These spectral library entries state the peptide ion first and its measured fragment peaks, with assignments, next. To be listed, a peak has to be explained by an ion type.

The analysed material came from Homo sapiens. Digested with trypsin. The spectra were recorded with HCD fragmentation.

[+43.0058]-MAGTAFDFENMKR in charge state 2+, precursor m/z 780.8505
104.052=60 imm. M
120.080=96 imm. F
147.057=57 a1
159.075=11 internal-GT
175.052=95 b1
175.117=81 y1
212.101=38 internal-AGT-H2O
230.112=17 internal-AGT
246.088=52 b2
263.101=11 internal-FD
303.110=43 b3
303.212=13 y2
386.146=43 b4-H2O
457.183=19 b5-H2O
531.266=12 y4-NH3
548.292=40 y4
677.334=24 y5
824.401=100 y6
939.428=73 y7
1086.493=68 y8
1157.531=45 y9
1315.597=15 y11
Posterior probability: 0.99